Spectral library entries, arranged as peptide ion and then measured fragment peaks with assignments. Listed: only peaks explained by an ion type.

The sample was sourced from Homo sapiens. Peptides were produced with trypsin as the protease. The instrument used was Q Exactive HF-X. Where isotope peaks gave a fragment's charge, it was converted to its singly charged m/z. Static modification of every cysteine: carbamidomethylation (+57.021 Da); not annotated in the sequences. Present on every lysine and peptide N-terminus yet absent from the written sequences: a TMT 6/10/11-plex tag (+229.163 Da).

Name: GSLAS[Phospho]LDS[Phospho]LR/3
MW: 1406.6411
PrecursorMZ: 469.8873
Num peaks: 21
112.087 2 immonium R-NH3
158.093 7 y1-NH3
175.119 26 y1
230.171 9 tag ion
259.198 1 a1
271.177 2 y2-NH3
287.192 12 b1
288.204 18 y2
346.229 28 a2
356.214 6 b2-H2O
357.226 19 y3-H3PO4
374.225 96 b2
459.314 41 a3
472.253 100 y4-H3PO4
487.309 75 b3
530.351 6 a4
558.346 22 b4
570.230 3 y4
585.337 5 y5-H3PO4
627.368 14 b5-H3PO4
740.452 2 b6-H3PO4
Chance of being right: 0.99